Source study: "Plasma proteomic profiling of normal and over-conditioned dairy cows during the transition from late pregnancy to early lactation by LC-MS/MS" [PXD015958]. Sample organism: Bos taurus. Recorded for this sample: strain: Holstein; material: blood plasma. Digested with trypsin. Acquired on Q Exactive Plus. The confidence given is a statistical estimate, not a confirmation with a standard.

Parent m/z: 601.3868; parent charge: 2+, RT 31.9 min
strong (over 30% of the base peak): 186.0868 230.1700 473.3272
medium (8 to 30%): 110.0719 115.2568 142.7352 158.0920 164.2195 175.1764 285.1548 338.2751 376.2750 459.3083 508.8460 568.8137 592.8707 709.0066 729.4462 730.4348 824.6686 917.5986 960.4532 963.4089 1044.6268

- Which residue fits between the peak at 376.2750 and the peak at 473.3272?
  The residue mass of proline (P) is 97.0528, which matches the gap of 97.0522.

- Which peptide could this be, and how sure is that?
  NAVSK[TMT6plex]PK[TMT6plex] [90%]

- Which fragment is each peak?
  {"y1": 376.2750, "y2": 473.3272, "y4++": 459.3083, "y5++": 508.8460, "b2": 186.0868, "b3": 285.1548, "b5": 729.4462, "a2": 158.0920, "parent-NH3++": 592.8707, "whole tag": 230.1700}

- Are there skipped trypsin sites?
  No.

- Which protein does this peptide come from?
  Ig-like domain-containing protein (G5E5T5), residues 371 to 377; number of other genes with the same peptide: 3.

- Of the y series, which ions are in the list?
  y1, y2, y4 and y5.

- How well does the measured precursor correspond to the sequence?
  The expected m/z is 601.3871, making the error -0.5 ppm.